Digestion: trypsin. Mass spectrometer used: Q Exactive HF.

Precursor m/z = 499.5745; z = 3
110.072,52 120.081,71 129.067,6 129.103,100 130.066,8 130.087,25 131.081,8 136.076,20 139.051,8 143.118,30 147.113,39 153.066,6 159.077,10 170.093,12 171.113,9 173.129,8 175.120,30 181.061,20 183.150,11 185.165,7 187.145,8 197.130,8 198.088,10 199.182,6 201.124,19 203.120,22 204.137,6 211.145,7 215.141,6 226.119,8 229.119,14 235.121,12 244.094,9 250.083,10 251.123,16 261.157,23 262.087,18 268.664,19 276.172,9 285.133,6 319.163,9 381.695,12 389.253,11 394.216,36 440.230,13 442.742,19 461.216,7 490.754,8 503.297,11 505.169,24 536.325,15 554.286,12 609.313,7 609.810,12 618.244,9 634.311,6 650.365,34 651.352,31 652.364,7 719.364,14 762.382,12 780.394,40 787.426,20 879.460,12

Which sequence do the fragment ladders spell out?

A neutral mass of 1495.702 Da follows from the precursor at m/z 499.5745 with charge 3+.

We read the y series from the C-terminus, starting from water plus a proton (19.018):
y1 147.113: +128.095 = K
y2 261.157: +114.044 = N
y3 389.253: +128.096 = K
y4 536.325: +147.072 = F
y5 651.352: +115.027 = D
y6 780.394: +129.042 = E
y7 879.460: +99.066 = V
From: last y ion; to: whole peptide (MH+); difference: 617.25 = an open gap

From a start of one proton (1.007), the b ions read from the N-terminal end:
b2 262.087: +261.080 = tentatively C(+57.02) + T, or M(+15.99) + N, order unknown
b4 505.169: +243.082 = tentatively D + Q, or E + N, or G + W, order unknown
b5 618.244: +113.075 = L/I

What the steps support is (261.080 Da)(243.082 Da)LVEDFKNK; they leave the rest open. I and L are not distinguished.

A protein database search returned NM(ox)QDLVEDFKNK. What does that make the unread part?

NM(ox) weighs 261.078, for the gap of 261.080.
QD weighs 243.086, for the gap of 243.082.
Whole peptide: calculated 1495.698 Da, measured 1495.702.

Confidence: 99%
Ions assigned:
120.08 → immonium F
129.10 → y1-H2O
130.09 → y1-NH3
131.08 → y2++
147.11 → y1
198.09 → b2-CH4SO
261.16 → y2
262.09 → b2
268.66 → y4++
381.70 → y6-H2O++
389.25 → y3
440.23 → y7++
505.17 → b4
536.33 → y4
554.29 → y9++
609.31 → y10-H2O++
609.81 → y10-NH3++
618.24 → b5
634.31 → y5-NH3
651.35 → y5
762.38 → y6-H2O
780.39 → y6
879.46 → y7